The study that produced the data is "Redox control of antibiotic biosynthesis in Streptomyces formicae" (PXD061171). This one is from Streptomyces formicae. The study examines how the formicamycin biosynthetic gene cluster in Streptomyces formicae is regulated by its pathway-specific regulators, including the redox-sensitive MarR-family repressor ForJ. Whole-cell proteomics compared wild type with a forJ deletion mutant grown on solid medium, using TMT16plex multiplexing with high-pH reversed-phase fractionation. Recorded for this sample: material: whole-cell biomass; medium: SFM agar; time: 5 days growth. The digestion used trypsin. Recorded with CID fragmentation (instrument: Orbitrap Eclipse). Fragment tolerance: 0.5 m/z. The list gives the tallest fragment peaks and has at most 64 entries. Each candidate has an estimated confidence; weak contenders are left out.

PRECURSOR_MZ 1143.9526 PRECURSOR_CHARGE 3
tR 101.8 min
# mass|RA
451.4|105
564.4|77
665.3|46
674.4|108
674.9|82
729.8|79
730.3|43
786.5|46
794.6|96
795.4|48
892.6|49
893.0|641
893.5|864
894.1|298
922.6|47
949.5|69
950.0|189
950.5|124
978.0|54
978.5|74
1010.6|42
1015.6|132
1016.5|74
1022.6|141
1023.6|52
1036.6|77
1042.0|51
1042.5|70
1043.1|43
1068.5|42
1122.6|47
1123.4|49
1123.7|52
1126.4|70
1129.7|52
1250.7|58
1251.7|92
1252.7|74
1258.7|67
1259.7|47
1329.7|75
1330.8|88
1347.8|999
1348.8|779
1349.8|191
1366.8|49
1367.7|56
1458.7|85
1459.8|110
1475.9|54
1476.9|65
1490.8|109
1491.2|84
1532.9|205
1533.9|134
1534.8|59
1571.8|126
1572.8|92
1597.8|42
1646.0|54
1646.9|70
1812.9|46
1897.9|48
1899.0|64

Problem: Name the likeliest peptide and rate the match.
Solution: (+304.21)-FYTEAVNEAELNVLGQPEVDITELK(+304.21)
Reliability: very strong

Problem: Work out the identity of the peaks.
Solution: 451.4 [y1]; 564.4 [y2]; 794.6 [y4]; 1022.6 [y6]; 1250.7 [y8]; 1347.8 [y9]; 674.4 [y9^2+]; 1475.9 [y10]; 1532.9 [y11]; 1646.0 [y12]; 1015.6 [b6]; 1129.7 [b7]; 1258.7 [b8]; 1329.7 [b9]; 1458.7 [b10]; 1571.8 [b11]; 893.0 [b13^2+]; 1897.9 [b14]; 950.0 [b14^2+]; 1490.8 [b24^2+]; 1330.8 [y9-NH3]; 795.4 [y4 isotope]; 1016.5 [b6 isotope]; 1023.6 [y6 isotope]; 1259.7 [b8 isotope]; 1348.8 [y9 isotope]; 1533.9 [y11 isotope]; 1572.8 [b11 isotope]; 1899.0 [b14 isotope]

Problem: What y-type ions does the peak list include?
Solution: y1, y2, y4, y6, y8, y9, y10, y11 and y12.

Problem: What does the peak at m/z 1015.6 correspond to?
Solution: That's b6 at m/z 1015.6, in other words the first 6 residues (FYTEAV), charge 1+.